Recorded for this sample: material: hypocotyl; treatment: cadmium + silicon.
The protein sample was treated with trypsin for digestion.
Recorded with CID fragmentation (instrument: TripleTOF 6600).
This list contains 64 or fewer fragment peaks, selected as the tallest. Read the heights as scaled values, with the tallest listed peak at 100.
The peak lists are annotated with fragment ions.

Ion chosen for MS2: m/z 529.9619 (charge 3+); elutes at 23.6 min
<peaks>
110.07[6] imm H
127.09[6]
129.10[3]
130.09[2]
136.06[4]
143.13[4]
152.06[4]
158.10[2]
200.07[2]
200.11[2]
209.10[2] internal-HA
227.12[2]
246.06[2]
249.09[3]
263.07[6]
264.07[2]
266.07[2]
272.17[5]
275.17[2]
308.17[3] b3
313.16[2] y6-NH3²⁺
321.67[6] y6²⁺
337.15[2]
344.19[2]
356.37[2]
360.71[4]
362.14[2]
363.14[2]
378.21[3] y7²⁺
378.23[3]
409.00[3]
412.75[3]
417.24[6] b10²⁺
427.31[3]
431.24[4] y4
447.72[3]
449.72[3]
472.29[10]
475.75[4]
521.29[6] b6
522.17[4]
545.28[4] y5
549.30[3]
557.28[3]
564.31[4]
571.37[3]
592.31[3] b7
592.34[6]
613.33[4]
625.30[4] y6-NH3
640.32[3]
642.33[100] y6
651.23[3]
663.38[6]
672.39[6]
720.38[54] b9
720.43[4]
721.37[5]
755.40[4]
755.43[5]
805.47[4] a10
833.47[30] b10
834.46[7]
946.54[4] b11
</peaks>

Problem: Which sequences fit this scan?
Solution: IGHAAAAAGILPNNAAR
Match probability: 0.99

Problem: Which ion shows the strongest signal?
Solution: Peak m/z 642.33 -> y6: the last 6 residues (PNNAAR), charge 1+.

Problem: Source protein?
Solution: Protein SIEVE ELEMENT OCCLUSION B (G4B88_006299, A0A7J6IBD9), residues 1565 to 1581; number of other genes with the same peptide: 1.

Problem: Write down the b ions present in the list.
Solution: b3, b6, b7, b9, b10 and b11.

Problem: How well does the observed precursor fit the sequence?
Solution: The calculated m/z is 529.9620, so the error is -0.2 ppm.